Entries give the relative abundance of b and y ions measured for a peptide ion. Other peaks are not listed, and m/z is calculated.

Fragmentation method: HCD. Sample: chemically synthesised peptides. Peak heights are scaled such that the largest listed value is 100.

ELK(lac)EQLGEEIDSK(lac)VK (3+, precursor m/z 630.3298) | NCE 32
1. (648.356 100) [y5]
2. (761.440 52) [y6]
3. (533.329 43) [y4]
4. (890.483 40) [y7]
5. (147.113 35) [y1]
6. (1076.547 25) [y9]
7. (443.250 24) [b3]
8. (243.134 23) [b2]
9. (246.181 23) [y2]
10. (621.317 23) [b10 2+]
11. (700.351 22) [b5]
12. (381.224 17) [y6 2+]
13. (446.297 16) [y3]
14. (1019.526 13) [y8]
15. (999.499 12) [b8]
16. (813.435 12) [b6]
17. (500.253 11) [b8 2+]
18. (572.293 8) [b4]
19. (407.221 8) [b6 2+]
20. (870.457 6) [b7]
21. (435.732 5) [b7 2+]
22. (267.168 2) [y4 2+]
23. (1128.542 2) [b9]
24. (324.682 2) [y5 2+]
25. (722.346 1) [b12 2+]
26. (659.348 1) [y11 2+]
27. (1317.690 1) [y11]

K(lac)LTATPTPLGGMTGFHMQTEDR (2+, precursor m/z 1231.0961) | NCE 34
1. (415.255 100) [b3]
2. (1874.852 88) [y17]
3. (314.207 80) [b2]
4. (1676.752 79) [y15]
5. (838.880 54) [y15 2+]
6. (1466.615 47) [y13]
7. (175.119 42) [y1]
8. (916.394 37) [y7]
9. (1221.532 33) [y10]
10. (648.295 28) [y5]
11. (520.236 27) [y4]
12. (587.340 24) [b5]
13. (486.292 24) [b4]
14. (1120.484 24) [y9]
15. (779.335 21) [y6]
16. (290.146 17) [y2]
17. (1409.594 17) [y12]
18. (1777.800 13) [y16]
19. (1063.463 10) [y8]
20. (785.440 9) [b7]

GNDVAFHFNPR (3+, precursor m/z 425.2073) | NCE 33
1. (533.283 100) [y4]
2. (335.675 96) [y5 2+]
3. (670.342 55) [y5]
4. (409.209 24) [y6 2+]
5. (386.215 22) [y3]
6. (444.727 22) [y7 2+]
7. (175.119 20) [y1]
8. (817.410 19) [y6]
9. (272.172 18) [y2]
10. (172.072 17) [b2]
11. (888.448 15) [y7]
12. (287.099 9) [b3]
13. (494.262 4) [y8 2+]
14. (551.775 3) [y9 2+]
15. (267.145 1) [y4 2+]
16. (444.704 1) [b8 2+]